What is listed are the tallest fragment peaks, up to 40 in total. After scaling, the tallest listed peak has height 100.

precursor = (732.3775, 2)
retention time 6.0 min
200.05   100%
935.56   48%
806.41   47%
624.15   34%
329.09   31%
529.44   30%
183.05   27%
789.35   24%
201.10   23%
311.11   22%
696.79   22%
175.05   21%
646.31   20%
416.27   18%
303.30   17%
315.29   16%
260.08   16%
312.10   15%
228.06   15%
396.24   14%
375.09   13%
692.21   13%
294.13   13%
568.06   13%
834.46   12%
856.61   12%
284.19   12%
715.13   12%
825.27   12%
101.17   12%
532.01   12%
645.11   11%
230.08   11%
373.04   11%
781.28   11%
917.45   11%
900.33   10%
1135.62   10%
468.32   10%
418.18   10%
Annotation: y1 +R (175.05), y2 +K (303.30), y3 +I (416.27), y4 +L (529.44), y5 +Y (692.21), y6 +N (806.41), y7 +E (935.56), y7(2+) (468.32), y9 +AE (1135.62), y11(2+) +QE (696.79), b2 +AQ (200.05), b3 +E (329.09), y6-17 (789.35), y10-18(2+) (624.15), b2-17 (183.05), b3-18 (311.11), y7-18 or b8-18 (917.45)
First choice: AQEAEENYLIKR
Confidence: 99%
Elemental formula: C63H102N18O22 | Precursor mass error: -0.8 ppm | Intensity explained: 61% | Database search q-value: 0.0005 | Measured neutral mass: 1462.740 Da

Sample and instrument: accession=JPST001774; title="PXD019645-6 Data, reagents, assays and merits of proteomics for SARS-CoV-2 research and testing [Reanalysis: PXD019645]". The proteins were cleaved with trypsin. Spectrometer: Orbitrap Fusion Lumos. Fragment m/z values are accurate only to about 0.5.